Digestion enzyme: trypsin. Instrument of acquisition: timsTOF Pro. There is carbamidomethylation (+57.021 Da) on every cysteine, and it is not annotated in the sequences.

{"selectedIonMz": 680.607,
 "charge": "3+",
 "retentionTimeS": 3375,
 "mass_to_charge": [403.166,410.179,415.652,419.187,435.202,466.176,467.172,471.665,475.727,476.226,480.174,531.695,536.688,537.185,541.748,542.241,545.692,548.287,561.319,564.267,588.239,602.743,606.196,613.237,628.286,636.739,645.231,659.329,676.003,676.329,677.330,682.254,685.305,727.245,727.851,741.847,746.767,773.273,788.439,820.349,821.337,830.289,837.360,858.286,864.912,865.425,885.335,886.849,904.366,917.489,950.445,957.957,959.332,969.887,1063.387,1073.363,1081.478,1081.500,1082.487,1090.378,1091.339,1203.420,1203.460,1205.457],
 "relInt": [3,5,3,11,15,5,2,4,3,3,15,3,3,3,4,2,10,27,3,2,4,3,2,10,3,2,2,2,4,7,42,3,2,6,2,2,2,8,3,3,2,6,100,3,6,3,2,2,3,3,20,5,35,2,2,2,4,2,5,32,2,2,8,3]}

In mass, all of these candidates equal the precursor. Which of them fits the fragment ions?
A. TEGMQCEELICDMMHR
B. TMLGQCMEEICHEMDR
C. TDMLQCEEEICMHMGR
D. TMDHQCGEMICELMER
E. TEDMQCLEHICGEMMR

D

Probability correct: 99%
Peak annotations:
* 403.17 = ICE internal
* 410.18 = y6-H2O++
* 415.65 = b7++
* 419.19 = y6++
* 435.20 = y3
* 467.17 = b4-H2O
* 475.73 = y7++
* 476.23 = y7++ M+1
* 480.17 = b8++
* 536.69 = b9-H2O++
* 537.19 = b9-NH3++
* 545.69 = b9++
* 548.29 = y4
* 613.24 = b5
* 677.33 = y5
* 682.25 = b11++
* 746.77 = b12++
* 773.27 = b6
* 830.29 = b7
* 837.36 = y6
* 904.37 = y14++
* 950.45 = y7
* 959.33 = b8
* 969.89 = y15++
* 1081.48 = y8
* 1082.49 = y8 M+1
* 1090.38 = b9
* 1203.46 = b10